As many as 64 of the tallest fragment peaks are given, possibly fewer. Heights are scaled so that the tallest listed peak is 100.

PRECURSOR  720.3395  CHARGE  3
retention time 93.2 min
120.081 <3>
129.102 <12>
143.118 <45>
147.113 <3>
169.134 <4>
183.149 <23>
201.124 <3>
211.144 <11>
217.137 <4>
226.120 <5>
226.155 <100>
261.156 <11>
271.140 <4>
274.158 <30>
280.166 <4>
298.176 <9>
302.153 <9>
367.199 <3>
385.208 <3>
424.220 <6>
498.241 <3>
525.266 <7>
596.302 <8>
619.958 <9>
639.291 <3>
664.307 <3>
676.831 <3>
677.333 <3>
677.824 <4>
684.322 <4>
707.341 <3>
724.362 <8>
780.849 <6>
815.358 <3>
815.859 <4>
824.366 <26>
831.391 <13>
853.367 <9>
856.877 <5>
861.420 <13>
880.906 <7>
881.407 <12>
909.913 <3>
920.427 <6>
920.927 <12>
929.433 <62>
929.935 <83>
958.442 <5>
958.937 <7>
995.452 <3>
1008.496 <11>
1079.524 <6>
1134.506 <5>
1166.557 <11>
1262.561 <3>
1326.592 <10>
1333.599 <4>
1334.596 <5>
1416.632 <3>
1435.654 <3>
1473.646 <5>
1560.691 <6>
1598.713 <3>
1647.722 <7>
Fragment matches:
120.081,immonium F
129.102,y(1)-H2O
143.118,a(1)
147.113,y(1)
183.149,internal-PL-CO
201.124,internal-LS
211.144,internal-PL
261.156,y(2)
274.158,a(2)
280.166,internal-PLS-H2O
298.176,internal-PLS
302.153,b(2)
385.208,internal-PLSS
424.220,y(3)
525.266,y(4)
596.302,y(5)
619.958,y(16)^3
707.341,y(6)-NH3
724.362,y(6)
780.849,y(13)^2
815.358,y(14)-H2O^2
815.859,y(14)-NH3^2
824.366,y(14)^2
861.420,y(7)
880.906,y(15)^2
881.407,y(15)^2+i
920.427,y(16)-H2O^2
920.927,y(16)-NH3^2
929.433,y(16)^2
929.935,y(16)^2+i
1008.496,y(8)
1079.524,y(9)
1166.557,y(10)
1326.592,y(11)
1435.654,b(12)
1473.646,y(12)
1560.691,y(13)
1647.722,y(14)
Ranking:
#1 (cam)-LMPLSSFC(cam)SAFHQATYNK (uncertain)
#2 LM(cam)PLSSFC(cam)SAFHQATYNK (outside chance)
Neutral mass: 2157.997 Da

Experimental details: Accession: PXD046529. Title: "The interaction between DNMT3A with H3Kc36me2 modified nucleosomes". Organism of origin: Homo sapiens. Cross-linking mass spectrometry of recombinant DNMT3A1 (residues 1-427) bound to H3Kc36me2-modified nucleosomes, to map the interfaces between the methyltransferase and the nucleosome. All runs come from one cross-linked complex and are repeat injections or replicates, with no condition groups. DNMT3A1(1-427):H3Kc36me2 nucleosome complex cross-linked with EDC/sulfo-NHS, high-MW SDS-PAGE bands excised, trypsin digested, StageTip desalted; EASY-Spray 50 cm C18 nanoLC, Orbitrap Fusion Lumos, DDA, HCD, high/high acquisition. Recorded for this sample: material: recombinant DNMT3A1 (1-427) in complex with H3Kc36me2 nucleosomes; treatment: EDC/sulfo-NHS cross-linking; extract: gel bands above DNMT3A1 1-427, tryptic digest. Protease used: trypsin. Spectra from Orbitrap Fusion Lumos.